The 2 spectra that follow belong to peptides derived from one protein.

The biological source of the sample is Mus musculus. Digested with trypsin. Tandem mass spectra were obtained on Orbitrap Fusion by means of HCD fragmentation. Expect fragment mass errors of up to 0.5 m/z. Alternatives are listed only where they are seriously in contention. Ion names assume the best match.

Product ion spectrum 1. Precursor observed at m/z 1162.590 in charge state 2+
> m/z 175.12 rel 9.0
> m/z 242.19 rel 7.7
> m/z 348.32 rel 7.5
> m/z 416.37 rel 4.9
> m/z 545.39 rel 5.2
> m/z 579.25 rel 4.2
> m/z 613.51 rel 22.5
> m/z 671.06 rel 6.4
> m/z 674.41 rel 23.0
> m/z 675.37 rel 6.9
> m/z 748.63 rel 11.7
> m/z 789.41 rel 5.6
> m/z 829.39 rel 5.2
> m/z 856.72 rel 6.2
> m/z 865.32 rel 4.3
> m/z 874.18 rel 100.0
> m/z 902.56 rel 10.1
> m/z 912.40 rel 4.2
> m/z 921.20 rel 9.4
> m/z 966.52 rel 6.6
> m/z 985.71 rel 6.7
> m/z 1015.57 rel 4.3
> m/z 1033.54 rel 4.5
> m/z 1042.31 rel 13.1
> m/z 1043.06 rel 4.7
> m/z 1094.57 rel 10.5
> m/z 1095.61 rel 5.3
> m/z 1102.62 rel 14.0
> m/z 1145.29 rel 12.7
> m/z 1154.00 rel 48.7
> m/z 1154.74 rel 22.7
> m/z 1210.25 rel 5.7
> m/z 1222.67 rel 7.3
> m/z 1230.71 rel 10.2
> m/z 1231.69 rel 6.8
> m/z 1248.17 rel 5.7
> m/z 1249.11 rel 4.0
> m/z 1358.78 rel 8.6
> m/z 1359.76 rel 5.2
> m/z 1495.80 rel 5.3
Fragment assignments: {"175.12": "y1", "242.19": "b2", "416.37": "y3", "545.39": "y4", "613.51": "b5", "671.06": "y11-H2O++", "674.41": "y5", "675.37": "y5 13C", "748.63": "y12++", "789.41": "y6", "829.39": "b7", "856.72": "y14++", "902.56": "y7", "921.20": "y15++", "966.52": "b8", "985.71": "y16++", "1015.57": "y8", "1042.31": "y17++", "1094.57": "b9", "1095.61": "b9 13C", "1102.62": "y9", "1154.00": "p-H2O++", "1222.67": "b10", "1230.71": "y10", "1231.69": "y10 13C", "1358.78": "y11", "1359.76": "y11 13C", "1495.80": "y12"}
Leading candidate: LQLEETDHQKSILDEELQR
Confidence: 0.99
Alternative assignments: n/a

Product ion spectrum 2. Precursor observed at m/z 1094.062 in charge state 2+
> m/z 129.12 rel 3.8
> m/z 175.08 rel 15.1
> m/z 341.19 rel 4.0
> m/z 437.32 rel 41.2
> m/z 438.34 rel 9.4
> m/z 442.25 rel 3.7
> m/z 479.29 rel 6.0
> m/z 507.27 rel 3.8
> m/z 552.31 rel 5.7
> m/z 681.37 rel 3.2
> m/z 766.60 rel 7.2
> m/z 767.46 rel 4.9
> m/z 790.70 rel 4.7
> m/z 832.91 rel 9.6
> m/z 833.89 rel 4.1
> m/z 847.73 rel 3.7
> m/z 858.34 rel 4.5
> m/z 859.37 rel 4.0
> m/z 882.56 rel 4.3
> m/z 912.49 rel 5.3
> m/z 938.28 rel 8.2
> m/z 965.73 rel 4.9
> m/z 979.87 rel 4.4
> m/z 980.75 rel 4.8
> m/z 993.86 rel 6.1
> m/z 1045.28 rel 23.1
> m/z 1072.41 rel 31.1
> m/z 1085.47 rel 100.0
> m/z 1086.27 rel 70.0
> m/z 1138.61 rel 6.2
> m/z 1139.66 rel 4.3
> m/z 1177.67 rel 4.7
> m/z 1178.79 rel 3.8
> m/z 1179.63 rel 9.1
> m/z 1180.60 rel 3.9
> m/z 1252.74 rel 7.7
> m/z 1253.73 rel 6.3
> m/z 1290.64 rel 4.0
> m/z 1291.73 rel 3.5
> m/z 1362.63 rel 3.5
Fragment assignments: {"175.08": "y1", "437.32": "y3", "438.34": "y3 13C", "479.29": "a5", "507.27": "b5", "552.31": "y4", "938.28": "y16++", "1085.47": "p-H2O++", "1179.63": "y9", "1180.60": "y9 13C", "1290.64": "y10-H2O", "1362.63": "y11-NH3"}
Leading candidate: LAQGHTTVAELTQREDVYR
Confidence: 0.99
Alternative assignments: n/a

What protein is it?
Plectin (Plec, Q9QXS1).